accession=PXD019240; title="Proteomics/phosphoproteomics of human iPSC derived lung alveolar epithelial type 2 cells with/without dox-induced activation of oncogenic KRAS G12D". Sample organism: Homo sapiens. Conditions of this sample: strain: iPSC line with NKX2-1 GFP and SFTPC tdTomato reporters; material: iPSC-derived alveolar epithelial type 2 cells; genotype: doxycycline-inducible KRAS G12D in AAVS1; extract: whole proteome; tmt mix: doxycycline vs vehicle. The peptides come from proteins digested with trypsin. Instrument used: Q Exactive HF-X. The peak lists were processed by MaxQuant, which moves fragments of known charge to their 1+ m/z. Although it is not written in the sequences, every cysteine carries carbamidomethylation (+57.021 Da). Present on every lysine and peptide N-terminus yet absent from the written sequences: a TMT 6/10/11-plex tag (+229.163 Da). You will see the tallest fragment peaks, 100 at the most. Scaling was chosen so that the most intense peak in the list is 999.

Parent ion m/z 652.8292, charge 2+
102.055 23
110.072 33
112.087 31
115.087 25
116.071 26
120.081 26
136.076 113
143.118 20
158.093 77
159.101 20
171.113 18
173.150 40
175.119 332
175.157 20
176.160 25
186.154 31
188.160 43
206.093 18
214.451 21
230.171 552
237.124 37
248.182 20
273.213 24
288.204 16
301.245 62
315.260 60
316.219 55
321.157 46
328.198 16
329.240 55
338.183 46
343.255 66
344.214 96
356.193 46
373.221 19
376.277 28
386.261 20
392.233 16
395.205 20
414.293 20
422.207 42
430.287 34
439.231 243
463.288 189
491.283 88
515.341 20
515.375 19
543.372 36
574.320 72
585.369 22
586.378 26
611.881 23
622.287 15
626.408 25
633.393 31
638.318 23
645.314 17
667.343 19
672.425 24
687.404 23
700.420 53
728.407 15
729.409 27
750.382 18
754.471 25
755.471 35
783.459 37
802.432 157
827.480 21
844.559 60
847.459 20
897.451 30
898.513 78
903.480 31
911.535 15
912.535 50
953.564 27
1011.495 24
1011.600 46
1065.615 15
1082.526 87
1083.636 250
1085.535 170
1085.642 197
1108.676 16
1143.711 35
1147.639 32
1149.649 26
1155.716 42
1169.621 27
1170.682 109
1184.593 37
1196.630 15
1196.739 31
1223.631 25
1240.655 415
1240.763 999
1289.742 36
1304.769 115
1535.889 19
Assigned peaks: Imm-R-NH3 at 112.087; Imm-F at 120.081; Imm-Y at 136.076; y1-NH3 at 158.093; y1 at 175.119; cleaved tag at 230.171; a1 at 316.219; y2-NH3 at 321.157; y2 at 338.183; b1 at 344.214; y3-NH3 at 422.207; y3 at 439.231; a2 at 463.288; b2 at 491.283; b3-CH4SO at 574.320; b3 at 638.318; y5 at 667.343; b4-CH4SO at 687.404; y6-CH4SO at 750.382; b5-CH4SO at 802.432; y7-CH4SO at 897.451; b6-CH4SO at 903.480
Putative IDs: {"NFM(+15.99)IDTYR": "99%"}
Chemical formula: C55[13C]4H90N13[15N]O17S; Theoretical neutral mass: 1303.6434 Da; Cleavages seen: 6 of 7; Observed mass: 1303.644 Da; Residues the ladder does not order: I4-D5